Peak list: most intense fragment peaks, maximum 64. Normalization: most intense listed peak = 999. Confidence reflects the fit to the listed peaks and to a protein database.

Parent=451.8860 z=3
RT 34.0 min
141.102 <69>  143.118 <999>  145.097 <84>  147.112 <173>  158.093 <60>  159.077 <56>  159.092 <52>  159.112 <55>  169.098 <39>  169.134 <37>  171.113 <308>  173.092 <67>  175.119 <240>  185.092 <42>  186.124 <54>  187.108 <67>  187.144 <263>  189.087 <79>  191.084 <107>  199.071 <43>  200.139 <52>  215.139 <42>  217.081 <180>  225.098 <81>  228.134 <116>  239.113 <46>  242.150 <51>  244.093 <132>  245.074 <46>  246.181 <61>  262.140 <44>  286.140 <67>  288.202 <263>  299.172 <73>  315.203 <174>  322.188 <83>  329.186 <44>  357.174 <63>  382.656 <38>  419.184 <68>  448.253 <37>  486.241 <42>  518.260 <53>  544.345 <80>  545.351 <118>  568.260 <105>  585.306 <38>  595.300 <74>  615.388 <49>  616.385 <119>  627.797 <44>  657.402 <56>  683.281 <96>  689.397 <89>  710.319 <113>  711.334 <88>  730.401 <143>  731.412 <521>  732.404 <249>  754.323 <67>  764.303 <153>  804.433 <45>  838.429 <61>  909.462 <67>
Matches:
  VSEEAKDAWYR (prob. 90%)
PTMs: none
Molecular formula: C60H88N16O20
Calculated monoisotopic mass: 1352.6361 Da
Bond coverage: 7 of 10
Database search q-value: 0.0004
Species: Cupriavidus metallidurans
Observed mass: 1352.636 Da
Order taken from the database: A8-Y10
Ion assignments: y1 at 175.119, y5 at 710.319, y4 at 595.300, y7 at 909.462, b2 at 187.108, y6 at 838.429, y1-NH3 at 158.093, a2 at 159.112, immonium W at 159.092, y10^2+ at 627.797, b2-H2O at 169.098

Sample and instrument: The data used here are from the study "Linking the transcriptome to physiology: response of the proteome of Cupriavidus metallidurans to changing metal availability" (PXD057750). Sampled organism(s): Cupriavidus metallidurans CH34. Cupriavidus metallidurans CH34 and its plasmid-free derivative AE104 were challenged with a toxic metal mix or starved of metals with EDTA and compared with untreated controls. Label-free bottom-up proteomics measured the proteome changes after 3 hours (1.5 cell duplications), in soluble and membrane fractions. The protease used was trypsin. Setup: Orbitrap Exploris 480, HCD.